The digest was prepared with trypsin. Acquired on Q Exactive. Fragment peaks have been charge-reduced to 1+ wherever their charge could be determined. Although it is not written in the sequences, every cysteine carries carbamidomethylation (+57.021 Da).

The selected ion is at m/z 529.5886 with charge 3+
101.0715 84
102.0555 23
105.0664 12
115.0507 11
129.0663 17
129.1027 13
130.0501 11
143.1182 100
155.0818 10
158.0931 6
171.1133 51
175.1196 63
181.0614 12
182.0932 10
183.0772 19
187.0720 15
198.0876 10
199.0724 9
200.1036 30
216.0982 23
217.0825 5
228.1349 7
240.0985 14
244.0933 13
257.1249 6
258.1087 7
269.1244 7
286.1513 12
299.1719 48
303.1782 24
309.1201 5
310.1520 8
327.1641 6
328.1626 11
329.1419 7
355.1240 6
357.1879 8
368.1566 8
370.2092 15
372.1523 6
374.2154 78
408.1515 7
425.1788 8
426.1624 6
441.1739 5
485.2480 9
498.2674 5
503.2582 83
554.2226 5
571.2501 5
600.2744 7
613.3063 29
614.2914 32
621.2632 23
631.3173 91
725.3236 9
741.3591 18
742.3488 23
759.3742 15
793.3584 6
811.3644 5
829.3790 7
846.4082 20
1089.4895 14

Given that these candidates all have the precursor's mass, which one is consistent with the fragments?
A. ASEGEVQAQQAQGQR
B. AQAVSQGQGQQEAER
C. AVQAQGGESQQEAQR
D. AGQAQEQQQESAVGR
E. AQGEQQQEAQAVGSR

Candidate C. Per candidate, the matched b and y ions number 2 for A, 3 for B, 13 for C, 4 for D and 3 for E.

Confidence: secure
Peak annotations: 175.1196 is y1, 303.1782 is y2, 374.2154 is y3, 503.2582 is y4, 631.3173 is y5, 759.3742 is y6, 846.4082 is y7, 1089.4895 is y10, 171.1133 is b2, 299.1719 is b3, 370.2092 is b4, 498.2674 is b5, 741.3591 is b8, 158.0931 is y1-17, 286.1513 is y2-17, 357.1879 is y3-17, 485.2480 is y4-18, 613.3063 is y5-18, 614.2914 is y5-17, 742.3488 is y6-17, 829.3790 is y7-17, 600.2744 is y11-18^2, 811.3644 is b9-17, 143.1182 is a2, 115.0507 is internal-GG, 187.0720 is internal-GE, 198.0876 is internal-SQ-18, 199.0724 is internal-ES-18, 200.1036 is internal-QA, 216.0982 is internal-SQ, 217.0825 is internal-ES, 228.1349 is internal-VQ, 240.0985 is internal-QE-18, 244.0933 is internal-GGE, 257.1249 is internal-QQ, 258.1087 is internal-QE, 328.1626 is internal-QAQ, 372.1523 is internal-QGGE, 101.0715 is Q immonium, 102.0555 is E immonium